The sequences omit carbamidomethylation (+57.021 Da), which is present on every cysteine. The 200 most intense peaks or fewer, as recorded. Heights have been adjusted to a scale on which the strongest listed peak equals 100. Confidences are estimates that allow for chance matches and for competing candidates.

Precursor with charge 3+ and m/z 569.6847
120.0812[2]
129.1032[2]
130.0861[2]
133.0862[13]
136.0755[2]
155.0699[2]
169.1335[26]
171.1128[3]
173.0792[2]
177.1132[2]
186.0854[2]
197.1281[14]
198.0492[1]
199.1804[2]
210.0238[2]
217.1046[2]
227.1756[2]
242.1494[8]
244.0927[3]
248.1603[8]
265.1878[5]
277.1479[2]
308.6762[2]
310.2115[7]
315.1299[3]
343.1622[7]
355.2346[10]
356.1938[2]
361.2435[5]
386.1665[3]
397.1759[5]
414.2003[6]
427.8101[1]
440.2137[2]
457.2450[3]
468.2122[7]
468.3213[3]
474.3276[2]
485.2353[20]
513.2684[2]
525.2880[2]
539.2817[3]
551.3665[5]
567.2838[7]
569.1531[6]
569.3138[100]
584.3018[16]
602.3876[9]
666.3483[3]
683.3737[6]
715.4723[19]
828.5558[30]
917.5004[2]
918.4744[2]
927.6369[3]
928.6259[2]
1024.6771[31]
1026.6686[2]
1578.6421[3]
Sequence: VAANEVVPVLLQLLTK, probability 99%
Molecular formula: C79H139N19O22
Calculated mass: 1706.0342 Da
Explained intensity: 60%
Backbone bonds with an ion: 12 of 15
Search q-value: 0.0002
Ions assigned:
248.16  y2
361.24  y3
474.33  y4
602.39  y5
715.47  y6
828.56  y7
1024.68  y9
171.11  b2
242.15  b3
356.19  b4
485.24  b5
584.30  b6
683.37  b7
129.10  y1-H2O
130.09  y1-NH3
468.21  b5-NH3
567.28  b6-NH3
666.35  b7-NH3
169.13  internal VP-CO
186.09  internal AN
197.13  internal VP
199.18  internal LL-CO
227.18  internal LL
244.09  internal NE
310.21  internal PVL
315.13  internal ANE
343.16  internal NEV
355.23  internal LLQ
386.17  internal AANE
414.20  internal ANEV
468.32  internal LLQL

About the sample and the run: Source species: Verticillium dahliae JR2. Sample details: strain: JR2; material: mycelium; medium: simulated xylem medium; time: 2 days; extract: GFP pull-down eluate. The peptides result from digestion with trypsin. The mass spectrometer used for acquisition was Q Exactive HF. The peak lists were processed by MaxQuant, which moves fragments of known charge to their 1+ m/z.